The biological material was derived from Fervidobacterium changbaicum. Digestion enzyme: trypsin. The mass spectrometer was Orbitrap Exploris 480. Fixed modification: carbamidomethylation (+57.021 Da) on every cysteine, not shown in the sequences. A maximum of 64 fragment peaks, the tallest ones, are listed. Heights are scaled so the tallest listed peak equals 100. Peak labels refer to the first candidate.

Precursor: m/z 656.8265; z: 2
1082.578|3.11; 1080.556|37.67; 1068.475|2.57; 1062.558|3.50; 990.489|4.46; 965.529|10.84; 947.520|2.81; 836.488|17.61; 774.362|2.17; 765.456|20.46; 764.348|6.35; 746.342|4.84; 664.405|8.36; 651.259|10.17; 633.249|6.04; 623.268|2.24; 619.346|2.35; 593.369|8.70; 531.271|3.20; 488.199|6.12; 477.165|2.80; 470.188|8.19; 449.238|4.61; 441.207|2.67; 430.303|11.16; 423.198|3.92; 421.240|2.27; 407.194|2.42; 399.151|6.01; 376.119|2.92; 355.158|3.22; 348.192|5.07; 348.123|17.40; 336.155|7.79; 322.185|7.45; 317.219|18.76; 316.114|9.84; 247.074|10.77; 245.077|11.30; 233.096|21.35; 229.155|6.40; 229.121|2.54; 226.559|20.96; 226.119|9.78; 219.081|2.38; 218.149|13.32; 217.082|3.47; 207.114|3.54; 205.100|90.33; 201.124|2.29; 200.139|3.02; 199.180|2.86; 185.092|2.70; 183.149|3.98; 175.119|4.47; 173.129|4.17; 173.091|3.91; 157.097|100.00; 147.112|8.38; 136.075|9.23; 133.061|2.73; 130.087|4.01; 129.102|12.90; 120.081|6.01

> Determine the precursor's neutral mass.
Mass (neutral) 1311.638 Da, computed as (m/z − 1.00728) × 2.

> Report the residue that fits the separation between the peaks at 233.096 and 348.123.
Measured gap 115.027 versus residue mass 115.027: a match to aspartate (D).

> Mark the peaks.
147.112 y(1) +K | 218.149 y(2) +A | 317.219 y(3) +V | 430.303 y(4) +I | 593.369 y(5) +Y | 664.405 y(6) +A | 765.456 y(7) +T | 836.488 y(8) +A | 965.529 y(9) +E | 1080.556 y(10) +D | 233.096 b(2) +TM | 348.123 b(3) +D | 477.165 b(4) +E | 129.102 y(1)-H2O | 130.087 y(1)-NH3 | 200.139 y(2)-H2O | 201.124 y(2)-NH3 | 947.520 y(9)-H2O | 1062.558 y(10)-H2O | 205.100 a(2) | 173.091 int. AT | 217.082 int. DE-CO | 219.081 int. MD-CO | 245.077 int. DE | 247.074 int. MD | 316.114 int. DEA | 336.155 int. TAY | 348.192 int. AYI | 376.119 int. MDE | 407.194 int. ATAY | 449.238 int. TAYI | 136.075 Imm-Y

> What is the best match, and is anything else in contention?
TMDEATAYIVAK
ID confidence: near certain
Could also be: none in contention